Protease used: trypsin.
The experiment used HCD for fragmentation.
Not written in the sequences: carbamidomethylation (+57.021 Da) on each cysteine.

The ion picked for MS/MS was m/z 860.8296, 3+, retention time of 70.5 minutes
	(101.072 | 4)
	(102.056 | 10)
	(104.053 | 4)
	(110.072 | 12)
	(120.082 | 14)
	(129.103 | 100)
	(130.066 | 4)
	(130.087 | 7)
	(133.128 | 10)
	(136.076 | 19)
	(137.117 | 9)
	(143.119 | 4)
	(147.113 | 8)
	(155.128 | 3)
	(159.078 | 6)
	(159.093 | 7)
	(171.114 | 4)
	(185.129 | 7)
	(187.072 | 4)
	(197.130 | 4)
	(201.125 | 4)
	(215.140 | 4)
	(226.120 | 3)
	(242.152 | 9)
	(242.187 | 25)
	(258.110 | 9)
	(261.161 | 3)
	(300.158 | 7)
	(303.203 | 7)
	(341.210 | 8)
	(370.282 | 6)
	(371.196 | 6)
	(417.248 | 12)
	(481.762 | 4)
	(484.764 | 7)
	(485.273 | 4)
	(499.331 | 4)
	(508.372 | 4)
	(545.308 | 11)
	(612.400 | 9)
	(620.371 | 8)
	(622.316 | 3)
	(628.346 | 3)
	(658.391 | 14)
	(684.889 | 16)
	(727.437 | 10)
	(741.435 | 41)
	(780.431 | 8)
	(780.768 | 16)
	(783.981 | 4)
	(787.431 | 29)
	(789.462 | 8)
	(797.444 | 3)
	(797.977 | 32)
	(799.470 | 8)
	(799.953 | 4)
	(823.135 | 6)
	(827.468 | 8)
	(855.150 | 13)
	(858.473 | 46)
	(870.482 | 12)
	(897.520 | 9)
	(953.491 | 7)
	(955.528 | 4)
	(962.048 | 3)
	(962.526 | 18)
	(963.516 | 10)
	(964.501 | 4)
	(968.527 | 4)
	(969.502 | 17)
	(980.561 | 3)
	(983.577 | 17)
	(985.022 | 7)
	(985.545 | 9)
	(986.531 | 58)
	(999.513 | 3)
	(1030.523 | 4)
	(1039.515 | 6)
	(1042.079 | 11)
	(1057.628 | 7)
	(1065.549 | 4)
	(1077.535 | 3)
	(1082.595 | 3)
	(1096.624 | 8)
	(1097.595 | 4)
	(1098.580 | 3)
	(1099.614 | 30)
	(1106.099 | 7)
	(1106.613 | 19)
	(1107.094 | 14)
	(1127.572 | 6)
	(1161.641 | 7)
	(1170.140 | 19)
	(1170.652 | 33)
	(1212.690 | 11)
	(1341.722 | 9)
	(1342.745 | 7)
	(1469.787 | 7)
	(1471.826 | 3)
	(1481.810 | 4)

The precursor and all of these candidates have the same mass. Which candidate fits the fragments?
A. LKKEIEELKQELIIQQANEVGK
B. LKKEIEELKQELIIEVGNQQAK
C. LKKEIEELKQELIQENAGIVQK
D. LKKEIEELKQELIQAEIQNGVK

Option D, LKKEIEELKQELIQAEIQNGVK.

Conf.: 99%
Labelled peaks: 147.113 is y1, 303.203 is y3, 417.248 is y4, 545.308 is y5, 658.391 is y6, 787.431 is y7, 858.473 is y8, 986.531 is y9, 1099.614 is y10, 1212.690 is y11, 1341.722 is y12, 1469.787 is y13, 985.022 is y17^2, 1106.099 is y19^2, 1170.140 is y20^2, 780.431 is y20^3, 823.135 is y21^3, 242.187 is b2, 370.282 is b3, 499.331 is b4, 612.400 is b5, 870.482 is b7, 983.577 is b8, 620.371 is b10^2, 684.889 is b11^2, 741.435 is b12^2, 797.977 is b13^2, 897.520 is b15^2, 962.048 is b16^2, 1082.595 is b18^2, 129.103 is y1-18, 130.087 is y1-17, 968.527 is y9-18, 969.502 is y9-17, 484.764 is y9-18^2, 1097.595 is y19-17^2, 1161.641 is y20-17^2, 789.462 is b13-17^2, 855.150 is parent-17^3, 242.152 is IQ internal, 258.110 is QE internal, 371.196 is QEL internal, 101.072 is imm Q, 102.056 is imm E, 780.768 is y20^3 iso1